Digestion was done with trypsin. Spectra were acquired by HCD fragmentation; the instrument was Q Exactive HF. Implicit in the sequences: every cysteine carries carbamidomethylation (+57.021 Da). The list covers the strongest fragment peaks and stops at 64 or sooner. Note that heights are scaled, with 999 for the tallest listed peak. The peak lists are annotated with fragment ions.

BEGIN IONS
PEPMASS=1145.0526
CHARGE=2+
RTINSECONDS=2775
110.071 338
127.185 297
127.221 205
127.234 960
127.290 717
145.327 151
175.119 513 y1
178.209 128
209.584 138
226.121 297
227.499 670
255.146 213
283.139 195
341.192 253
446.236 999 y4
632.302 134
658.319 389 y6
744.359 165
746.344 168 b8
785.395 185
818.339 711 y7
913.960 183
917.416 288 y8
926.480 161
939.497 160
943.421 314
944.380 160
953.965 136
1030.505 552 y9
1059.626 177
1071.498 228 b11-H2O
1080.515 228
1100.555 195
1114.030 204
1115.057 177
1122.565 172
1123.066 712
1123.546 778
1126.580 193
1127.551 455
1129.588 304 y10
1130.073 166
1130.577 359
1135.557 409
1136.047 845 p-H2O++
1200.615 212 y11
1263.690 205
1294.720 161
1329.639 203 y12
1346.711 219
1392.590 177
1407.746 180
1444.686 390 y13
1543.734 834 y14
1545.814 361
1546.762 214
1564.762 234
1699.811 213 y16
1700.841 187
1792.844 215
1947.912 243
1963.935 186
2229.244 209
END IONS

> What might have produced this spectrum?
SLTGACGVVDEAVLVCPDPSSR (confident)

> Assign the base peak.
The peak at m/z 446.236 is the ion y4, which here means the last 4 residues (PSSR), charge 1+.